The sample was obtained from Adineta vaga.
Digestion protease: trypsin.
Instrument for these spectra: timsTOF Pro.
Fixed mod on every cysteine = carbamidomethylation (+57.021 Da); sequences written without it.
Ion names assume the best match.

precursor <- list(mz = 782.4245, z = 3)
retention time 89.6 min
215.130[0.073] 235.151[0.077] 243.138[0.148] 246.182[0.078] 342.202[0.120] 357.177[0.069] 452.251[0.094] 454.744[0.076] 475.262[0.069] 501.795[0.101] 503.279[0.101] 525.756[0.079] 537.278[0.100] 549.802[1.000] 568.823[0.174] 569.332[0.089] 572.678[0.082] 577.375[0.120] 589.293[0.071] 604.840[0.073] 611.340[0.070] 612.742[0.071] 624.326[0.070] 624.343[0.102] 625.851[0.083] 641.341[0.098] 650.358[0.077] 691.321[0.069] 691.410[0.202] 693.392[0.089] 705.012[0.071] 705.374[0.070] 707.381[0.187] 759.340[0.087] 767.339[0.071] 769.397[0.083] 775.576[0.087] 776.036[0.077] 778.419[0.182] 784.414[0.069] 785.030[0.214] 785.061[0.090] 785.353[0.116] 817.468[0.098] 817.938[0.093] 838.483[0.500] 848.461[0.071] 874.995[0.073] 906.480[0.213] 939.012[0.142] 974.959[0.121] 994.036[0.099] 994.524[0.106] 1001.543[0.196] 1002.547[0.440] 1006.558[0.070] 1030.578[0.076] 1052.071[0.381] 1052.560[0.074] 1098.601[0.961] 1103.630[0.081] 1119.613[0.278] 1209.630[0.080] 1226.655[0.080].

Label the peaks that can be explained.
mz,ion
549.802,y9²⁺
1098.601,y9
838.483,y7
1002.547,y17²⁺
1052.071,y18²⁺
1119.613,b10
691.410,y6
1001.543,y8
577.375,y5
342.202,b3
624.343,b11²⁺
452.251,b4-H2O
817.938,y14²⁺
693.392,b6-H2O
1209.630,y10-NH3
1226.655,y10
1030.578,b9-H2O
848.461,b7
475.262,b8²⁺

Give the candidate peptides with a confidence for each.
ELVQQIHTVAQPYFNLFGIK - very high

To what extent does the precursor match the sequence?
The theoretical value, m/z 782.4266, yields a relative error of -2.7 ppm.

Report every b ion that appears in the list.
b3, b7, b8, b10 and b11.

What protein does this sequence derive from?
RNA helicase (XAT740_LOCUS23600, A0A814WCU6, Adineta ricciae), residues 146 to 165; the same sequence is also encoded elsewhere (other genes: 2).

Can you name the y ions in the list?
y5, y6, y7, y8, y9, y10, y14, y17 and y18.